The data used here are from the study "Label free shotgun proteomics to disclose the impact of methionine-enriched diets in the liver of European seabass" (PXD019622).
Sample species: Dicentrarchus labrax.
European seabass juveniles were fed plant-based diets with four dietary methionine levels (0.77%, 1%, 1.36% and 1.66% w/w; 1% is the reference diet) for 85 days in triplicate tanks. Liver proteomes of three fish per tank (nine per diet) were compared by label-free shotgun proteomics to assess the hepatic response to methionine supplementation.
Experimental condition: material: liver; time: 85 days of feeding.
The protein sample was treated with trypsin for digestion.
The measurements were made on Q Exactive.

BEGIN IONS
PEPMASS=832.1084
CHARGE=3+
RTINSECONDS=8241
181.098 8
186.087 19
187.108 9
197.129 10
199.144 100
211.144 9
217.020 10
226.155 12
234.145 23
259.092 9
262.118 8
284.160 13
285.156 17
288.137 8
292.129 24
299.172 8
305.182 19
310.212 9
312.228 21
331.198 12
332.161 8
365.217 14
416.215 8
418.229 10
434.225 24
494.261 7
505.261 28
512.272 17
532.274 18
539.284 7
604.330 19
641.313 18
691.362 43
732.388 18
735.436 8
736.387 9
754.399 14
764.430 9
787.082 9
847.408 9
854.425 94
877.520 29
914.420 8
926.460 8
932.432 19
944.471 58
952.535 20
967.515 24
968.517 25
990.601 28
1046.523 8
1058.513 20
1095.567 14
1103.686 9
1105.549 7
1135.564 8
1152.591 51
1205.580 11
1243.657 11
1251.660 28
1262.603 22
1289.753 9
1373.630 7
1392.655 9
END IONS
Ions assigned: {"234.15": "y2 +SK", "305.18": "y3 +A", "434.23": "y4 +E", "505.26": "y5 +A", "604.33": "y6 +V", "691.36": "y7 +S", "854.43": "y8 +Y", "967.52": "y9 +L", "1095.57": "y10 +Q", "1152.59": "y11 +G", "1251.66": "y12 +V", "199.14": "b2 +VV", "312.23": "b3 +L", "952.54": "b9", "1243.66": "b11 +YQ", "416.22": "y4-H2O", "539.28": "y10-H2O^2", "1135.56": "y11-NH3", "186.09": "int. GQ", "187.11": "int. VS", "197.13": "int. PV", "211.14": "int. LP", "259.09": "int. EE", "284.16": "int. PVS", "285.16": "int. QVG", "292.13": "int. YQ", "299.17": "int. GQL", "310.21": "int. VLP", "512.27": "int. PVSVE", "641.31": "int. PVSVEE", "968.52": "y9+i"}
Suggested sequence: VVLPVSVEEYQVGQLYSVAEASK 99%
Mods: none
Molecular formula: C113H180N26O37
Calculated mass: 2493.3003 Da
Matched intensity: 62%
Cleavages seen: 14 of 22
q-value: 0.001
From protein: Phosphatidylinositol transfer protein beta isoform (pitpnb, A0A8P4G550)
Order not shown by the fragments: P4-E9, Y10-Q11, S22-K23